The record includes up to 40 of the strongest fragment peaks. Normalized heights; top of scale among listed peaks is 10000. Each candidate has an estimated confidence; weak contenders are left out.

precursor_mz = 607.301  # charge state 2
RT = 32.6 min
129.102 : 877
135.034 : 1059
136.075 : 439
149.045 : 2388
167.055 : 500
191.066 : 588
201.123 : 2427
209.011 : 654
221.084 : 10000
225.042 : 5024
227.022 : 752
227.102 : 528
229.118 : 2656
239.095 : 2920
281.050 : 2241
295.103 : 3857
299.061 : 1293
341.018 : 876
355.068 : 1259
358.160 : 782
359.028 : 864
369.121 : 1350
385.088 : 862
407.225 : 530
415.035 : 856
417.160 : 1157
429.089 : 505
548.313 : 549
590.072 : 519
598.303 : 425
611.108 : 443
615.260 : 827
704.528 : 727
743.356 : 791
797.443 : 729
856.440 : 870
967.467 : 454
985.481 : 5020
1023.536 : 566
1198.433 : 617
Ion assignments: 191.066 is y2 +GD, 417.160 is y4 +PE, 615.260 is y6 +PT, 743.356 is y7 +K, 856.440 is y8 +L, 985.481 is y9 +E, 229.118 is b2 +VE, 358.160 is b3 +E, 797.443 is b7, 1023.536 is b9 +PE, 967.467 is y9-H2O, 201.123 is a2
Best candidate: VEELKPTPEGD
Reliability: almost certain
Alternative assignments: none in contention
PTMs: none
Cleavages seen: 6 of 10
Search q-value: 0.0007
Protein: Beta-lactoglobulin (LGB, P02754)
Location: 59-69
Organism: Bos taurus
Measured neutral mass: 1212.587 Da
Order not shown by the fragments: V1-E2, P6-T7, P8-E9, G10-D11

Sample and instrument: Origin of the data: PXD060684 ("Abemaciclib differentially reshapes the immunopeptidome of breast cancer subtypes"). Species sampled: Homo sapiens. Experimental condition: strain: CAMA-1; material: cell line; health: breast adenocarcinoma (HR+); treatment: abemaciclib. Peptides analyzed as is, no protease digest. The measurements were made on LTQ FT.